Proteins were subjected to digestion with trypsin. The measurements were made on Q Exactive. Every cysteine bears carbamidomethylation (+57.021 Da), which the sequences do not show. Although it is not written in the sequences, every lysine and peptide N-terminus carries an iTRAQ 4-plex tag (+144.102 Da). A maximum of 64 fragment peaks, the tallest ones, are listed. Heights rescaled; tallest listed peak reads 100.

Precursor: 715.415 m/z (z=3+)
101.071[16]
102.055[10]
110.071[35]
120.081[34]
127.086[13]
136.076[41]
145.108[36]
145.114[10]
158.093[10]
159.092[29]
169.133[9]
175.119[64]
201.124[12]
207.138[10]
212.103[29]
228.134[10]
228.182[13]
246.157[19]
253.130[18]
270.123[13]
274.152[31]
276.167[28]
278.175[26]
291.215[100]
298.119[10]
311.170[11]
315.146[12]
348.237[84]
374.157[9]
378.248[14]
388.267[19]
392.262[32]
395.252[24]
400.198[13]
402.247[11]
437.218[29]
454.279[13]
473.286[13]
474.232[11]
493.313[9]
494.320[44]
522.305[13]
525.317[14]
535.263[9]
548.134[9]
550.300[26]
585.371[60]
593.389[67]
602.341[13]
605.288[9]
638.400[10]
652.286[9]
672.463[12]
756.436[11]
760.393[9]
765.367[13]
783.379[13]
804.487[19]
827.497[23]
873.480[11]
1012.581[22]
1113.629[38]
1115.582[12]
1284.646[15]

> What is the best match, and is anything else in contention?
HLVVPNVQTGQLEPLLSR (almost certain, 99%)

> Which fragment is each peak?
| m/z | ion |
|---|---|
| 101.071 | imm. Q |
| 102.055 | imm. E |
| 110.071 | imm. H |
| 145.108 | tag ion |
| 158.093 | y1-NH3 |
| 175.119 | y1 |
| 311.170 | int(VPN) |
| 395.252 | b2 |
| 494.320 | b3 |
| 585.371 | y5 |
| 593.389 | b4 |
| 804.487 | b6 |
| 827.497 | y7 |
| 1012.581 | y9 |
| 1113.629 | y10 |

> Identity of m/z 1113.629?
The peak at m/z 1113.629 is the ion y10, which here means the last 10 residues (TGQLEPLLSR), charge 1+.

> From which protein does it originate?
Proline dehydrogenase 1, mitochondrial (Prodh, Q9WU79), residues 329 to 346.

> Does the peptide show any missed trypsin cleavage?
No missed sites.

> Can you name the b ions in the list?
b2, b3, b4 and b6.